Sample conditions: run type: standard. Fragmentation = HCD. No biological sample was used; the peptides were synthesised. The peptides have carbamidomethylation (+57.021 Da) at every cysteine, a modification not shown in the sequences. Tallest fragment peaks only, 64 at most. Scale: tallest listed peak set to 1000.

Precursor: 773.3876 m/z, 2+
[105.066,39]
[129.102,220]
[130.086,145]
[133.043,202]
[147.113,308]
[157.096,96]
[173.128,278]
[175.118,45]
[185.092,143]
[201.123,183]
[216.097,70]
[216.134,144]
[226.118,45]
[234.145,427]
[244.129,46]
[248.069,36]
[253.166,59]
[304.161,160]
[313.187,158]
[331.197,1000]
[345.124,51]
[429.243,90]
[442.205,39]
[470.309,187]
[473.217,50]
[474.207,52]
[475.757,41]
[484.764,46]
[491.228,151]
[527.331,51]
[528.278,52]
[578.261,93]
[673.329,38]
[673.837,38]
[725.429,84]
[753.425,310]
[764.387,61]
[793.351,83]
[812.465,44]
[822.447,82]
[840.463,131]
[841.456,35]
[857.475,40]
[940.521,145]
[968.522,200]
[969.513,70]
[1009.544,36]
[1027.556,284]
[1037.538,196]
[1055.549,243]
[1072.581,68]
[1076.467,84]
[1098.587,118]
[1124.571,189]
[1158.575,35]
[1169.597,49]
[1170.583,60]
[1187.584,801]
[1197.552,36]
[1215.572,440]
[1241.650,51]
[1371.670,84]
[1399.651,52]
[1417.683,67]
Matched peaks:
  331.197 y3
  1187.584 a11
  1215.572 b11
  234.145 y2
  753.425 b7
  147.113 y1
  1027.556 a10
  173.128 a2
  1055.549 b10
  129.102 y1-H2O
  133.043 Imm-C(cam)
  968.522 b9
  1037.538 b10-H2O
  470.309 b4
  201.123 b2
  313.187 y3-H2O
  491.228 y4
  130.086 y1-NH3
  940.521 a9
  216.134 y2-H2O
  185.092 int(PS)
  840.463 b8
  157.096 int(PS-CO)
  578.261 y5
  1076.467 y10
  725.429 a7
  793.351 y7
  822.447 b8-H2O
  216.097 int(SQ)
  764.387 parent-H2O 2+
  528.278 b10 2+
  474.207 y4-NH3
  527.331 b5
  345.124 int(SCP)
  473.217 y4-H2O
  484.764 b9 2+
  812.465 a8
  475.757 b9-H2O 2+
  673.837 y12 2+ M+1
  673.329 y12 2+
  248.069 int(SC)
Sequences that fit:
1) SLLRGPESQSCPSK - near certain
Molecular formula: C63H108N20O23S
Monoisotopic mass: 1544.7617 Da
Backbone bonds with an ion: 10 of 13